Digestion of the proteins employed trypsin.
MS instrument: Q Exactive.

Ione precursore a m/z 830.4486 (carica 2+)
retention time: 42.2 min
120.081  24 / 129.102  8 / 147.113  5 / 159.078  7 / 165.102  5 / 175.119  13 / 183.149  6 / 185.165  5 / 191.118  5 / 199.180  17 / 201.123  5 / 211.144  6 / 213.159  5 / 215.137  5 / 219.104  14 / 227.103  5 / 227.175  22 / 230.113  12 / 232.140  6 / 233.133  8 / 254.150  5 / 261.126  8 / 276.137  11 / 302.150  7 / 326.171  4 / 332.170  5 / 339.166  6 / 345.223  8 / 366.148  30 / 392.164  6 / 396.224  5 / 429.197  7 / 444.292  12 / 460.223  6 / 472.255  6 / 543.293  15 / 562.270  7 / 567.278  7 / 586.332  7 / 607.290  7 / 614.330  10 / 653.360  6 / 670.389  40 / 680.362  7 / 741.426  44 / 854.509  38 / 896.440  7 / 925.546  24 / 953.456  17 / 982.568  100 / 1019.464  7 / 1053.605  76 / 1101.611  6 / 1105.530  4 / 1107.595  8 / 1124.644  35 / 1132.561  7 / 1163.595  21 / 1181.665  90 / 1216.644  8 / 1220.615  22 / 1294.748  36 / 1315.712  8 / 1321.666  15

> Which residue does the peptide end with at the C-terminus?
R, that is, arginine.

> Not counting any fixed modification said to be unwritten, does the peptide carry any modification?
Yes, the peptide is modified: oxidation on M3.

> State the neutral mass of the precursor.
The neutral mass is 1658.883 Da, from (m/z − 1.00728) × 2.

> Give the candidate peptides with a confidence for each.
FAM[Oxidation]LGAAGAIAPEVLGR (prob. 99%)

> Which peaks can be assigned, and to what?
175.119 [y1 +R], 232.140 [y2 +G], 345.223 [y3 +L], 444.292 [y4 +V], 670.389 [y6 +PE], 741.426 [y7 +A], 854.509 [y8 +I], 925.546 [y9 +A], 982.568 [y10 +G], 1053.605 [y11 +A], 1124.644 [y12 +A], 1181.665 [y13 +G], 1294.748 [y14 +L], 366.148 [b3 +FAM[Oxidation]], 607.290 [b6 +LGA], 653.360 [y6-NH3], 302.150 [b3-CH4SO], 472.255 [b5-CH4SO], 543.293 [b6-CH4SO], 614.330 [b7-CH4SO], 191.118 [a2], 185.165 [VL-CO internal], 213.159 [VL internal], 227.103 [PE internal], 233.133 [M[Oxidation]L-CO internal], 261.126 [M[Oxidation]L internal], 326.171 [PEV internal], 120.081 [imm(F)]

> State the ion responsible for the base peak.
m/z 982.568: y10, the last 10 residues (GAIAPEVLGR), charge 1+.